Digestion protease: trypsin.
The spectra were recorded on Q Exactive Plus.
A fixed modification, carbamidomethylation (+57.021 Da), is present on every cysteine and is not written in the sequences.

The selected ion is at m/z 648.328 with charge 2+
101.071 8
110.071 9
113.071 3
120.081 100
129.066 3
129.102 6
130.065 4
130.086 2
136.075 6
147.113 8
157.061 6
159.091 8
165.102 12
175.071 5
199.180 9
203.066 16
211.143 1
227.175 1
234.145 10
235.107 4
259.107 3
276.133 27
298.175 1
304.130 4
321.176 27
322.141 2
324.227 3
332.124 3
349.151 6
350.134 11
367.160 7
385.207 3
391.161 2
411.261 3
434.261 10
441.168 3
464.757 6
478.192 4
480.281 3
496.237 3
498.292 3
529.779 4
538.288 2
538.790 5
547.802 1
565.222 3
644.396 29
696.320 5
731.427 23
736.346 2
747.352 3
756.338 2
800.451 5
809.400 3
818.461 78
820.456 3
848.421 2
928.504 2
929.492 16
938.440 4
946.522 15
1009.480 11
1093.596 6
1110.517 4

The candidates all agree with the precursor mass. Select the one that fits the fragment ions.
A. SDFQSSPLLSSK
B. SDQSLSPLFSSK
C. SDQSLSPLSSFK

A fits best.

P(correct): 99%
Fragment annotation: 147.113 -> y1, 234.145 -> y2, 321.176 -> y3, 434.261 -> y4, 644.396 -> y6, 731.427 -> y7, 818.461 -> y8, 946.522 -> y9, 1093.596 -> y10, 203.066 -> b2, 350.134 -> b3, 478.192 -> b4, 565.222 -> b5, 129.102 -> y1-H2O, 130.086 -> y1-NH3, 800.451 -> y8-H2O, 928.504 -> y9-H2O, 929.492 -> y9-NH3, 464.757 -> y9-H2O++, 538.288 -> y10-H2O++, 332.124 -> b3-H2O, 175.071 -> a2, 322.141 -> a3, 199.180 -> int LL-CO, 211.143 -> int PL, 227.175 -> int LL, 276.133 -> int FQ, 298.175 -> int SPL, 324.227 -> int PLL, 385.207 -> int SSPL, 391.161 -> int DFQ, 411.261 -> int SPLL, 498.292 -> int PLLSS, 101.071 -> imm. Q, 120.081 -> imm. F